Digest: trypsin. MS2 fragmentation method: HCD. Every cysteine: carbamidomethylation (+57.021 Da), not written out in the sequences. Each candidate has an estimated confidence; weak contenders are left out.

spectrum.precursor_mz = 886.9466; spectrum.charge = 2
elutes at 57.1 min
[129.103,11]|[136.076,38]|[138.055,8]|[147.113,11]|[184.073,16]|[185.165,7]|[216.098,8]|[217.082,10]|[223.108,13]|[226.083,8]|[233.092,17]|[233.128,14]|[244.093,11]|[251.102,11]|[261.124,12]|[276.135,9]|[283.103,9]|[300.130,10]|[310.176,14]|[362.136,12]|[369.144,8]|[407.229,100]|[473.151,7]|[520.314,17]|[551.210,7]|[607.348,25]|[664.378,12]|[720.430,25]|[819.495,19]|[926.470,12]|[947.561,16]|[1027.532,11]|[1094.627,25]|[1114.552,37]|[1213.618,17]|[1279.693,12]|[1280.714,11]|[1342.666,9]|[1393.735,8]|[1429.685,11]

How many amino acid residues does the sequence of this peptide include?
The peptide is 15 residues long.

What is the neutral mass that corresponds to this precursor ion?
1771.879 Da = 2 × (m/z − 1.00728).

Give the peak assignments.
147.113 y1 +K, 310.176 y2 +Y, 407.229 y3 +P, 520.314 y4 +L, 607.348 y5 +S, 720.430 y6 +L, 819.495 y7 +V, 947.561 y8 +Q, 1094.627 y9 +F, 1279.693 y11 +GQ, 1393.735 y12 +N, 251.102 b2 +YS, 551.210 b5 +ENG, 129.103 y1-H2O, 233.092 b2-H2O, 362.136 b3-H2O, 223.108 a2, 216.098 internal EN-CO, 217.082 internal SE, 226.083 internal EN-H2O, 233.128 internal PY-CO, 244.093 internal EN, 261.124 internal PY, 276.135 internal QF, 300.130 internal NGQ, 136.076 immonium Y

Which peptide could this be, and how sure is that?
YSENGQFQVLSLPYK
Match confidence: 99%
Probably co-isolated: VDQSEVSTFDNVIYR (2+), giving 664.378 y5, 926.470 y7, 1114.552 y9, 1213.618 y10, 1342.666 y11